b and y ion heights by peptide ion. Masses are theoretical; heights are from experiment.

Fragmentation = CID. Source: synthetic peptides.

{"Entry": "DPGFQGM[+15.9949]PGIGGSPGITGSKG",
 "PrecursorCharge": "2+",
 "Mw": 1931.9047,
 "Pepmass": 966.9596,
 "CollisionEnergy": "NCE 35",
 "mz": [348.188,417.177,449.235,545.235,602.257,619.341,716.394,749.292,758.875,803.426,832.409,846.345,860.447,903.367,909.446,917.469,929.444,1016.451,1030.553,1073.472,1087.574,1130.494,1184.627,1217.526,1314.578,1331.662,1371.600,1388.684,1484.684,1516.742,1585.732],
 "ab": [40,30,100,90,40,20,440,569,50,70,40,20,210,30,220,529,40,290,50,60,30,40,999,200,10,50,20,180,100,60,30],
 "ion": ["y4","b4","y5","b5","b6","y7","y8","b7","y17 2+","y9","y18 2+","b8","y10","b9","y20 2+","y11","b20 2+","b10","y12","b11","y13","b12","y14","b13","b14","y15","b15","y16","b16","y17","b17"]}

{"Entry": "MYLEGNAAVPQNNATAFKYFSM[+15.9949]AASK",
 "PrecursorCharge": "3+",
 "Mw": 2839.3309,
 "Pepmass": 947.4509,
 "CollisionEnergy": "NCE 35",
 "mz": [295.111,376.219,379.181,408.195,523.254,524.760,537.238,594.259,598.294,610.286,633.813,684.337,708.302,719.855,757.355,776.877,779.339,833.898,850.376,897.928,920.418,995.988,1031.507,1042.499,1046.498,1048.513,1067.025,1116.033,1124.047,1152.557,1159.549,1174.556,1195.582,1217.079,1233.067,1266.619,1268.585,1273.621,1288.599,1304.104,1347.620,1355.152,1367.666,1438.703,1552.746,1666.789],
 "ab": [39,26,13,52,26,26,52,26,13,65,52,52,65,39,78,52,143,363,182,117,337,804,999,26,26,130,467,65,143,636,26,13,78,298,26,65,26,169,26,52,26,13,65,39,26,26],
 "ion": ["b2","y4","y7 2+","b3","y5","y9 2+","b4","b5","y10 2+","y6","y11 2+","y12 2+","b6","y13 2+","y7","y14 2+","b7","y15 2+","b8","y16 2+","y8","y18 2+","y19 2+","b19 2+","b10","y9","y20 2+","b20 2+","y21 2+","y22 2+","b21 2+","b11","y10","y23 2+","b22 2+","y11","b23 2+","y24 2+","b12","b24 2+","b25 2+","y25 2+","y12","y13","y14","y15"]}

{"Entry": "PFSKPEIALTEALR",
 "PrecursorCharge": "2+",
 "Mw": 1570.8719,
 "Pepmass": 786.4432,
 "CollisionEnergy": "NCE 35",
 "mz": [245.128,332.160,359.240,460.255,557.308,589.330,620.867,664.383,686.351,702.414,737.917,773.452,799.435,870.472,886.536,983.556,1015.578,1112.631,1213.646,1240.726,1327.758,1397.767],
 "ab": [30,60,20,100,40,40,60,100,30,50,40,80,30,20,50,20,30,999,20,20,50,10],
 "ion": ["b2","b3","y3","b4","b5","y5","y11 2+","y12 2+","b6","y6","y13 2+","y7","b7","b8","y8","b9","y9","y10","b11","y11","y12","b13"]}

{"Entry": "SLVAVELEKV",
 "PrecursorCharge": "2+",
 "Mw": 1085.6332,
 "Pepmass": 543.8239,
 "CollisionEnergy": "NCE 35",
 "mz": [201.123,246.181,300.192,371.229,375.224,443.766,470.297,485.284,488.308,500.308,599.340,617.350,712.424,716.419,787.456,841.467,886.524,969.562],
 "ab": [220,190,220,480,60,210,659,999,90,599,400,190,90,180,430,589,450,490],
 "ion": ["b2","y2","b3","b4","y3","y8 2+","b5","b9 2+","y4","y9 2+","b6","y5","b7","y6","y7","b8","y8","b9"]}

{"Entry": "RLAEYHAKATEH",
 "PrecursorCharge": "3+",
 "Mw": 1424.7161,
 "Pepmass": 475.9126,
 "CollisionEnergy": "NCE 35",
 "mz": [156.077,285.119,293.153,328.672,341.230,386.167,397.201,421.219,457.204,470.272,485.267,520.785,571.309,578.773,585.299,633.336,635.315,656.336,770.394,793.395,841.432,969.526],
 "ab": [350,30,20,120,110,869,180,250,230,939,150,120,120,30,350,589,999,579,220,20,150,10],
 "ion": ["y1","y2","y5 2+","y6 2+","b3","y3","y7 2+","b7 2+","y4","b4","b8 2+","b9 2+","b10 2+","y10 2+","y5","b5","y11 2+","y6","b6","y7","b7","b8"]}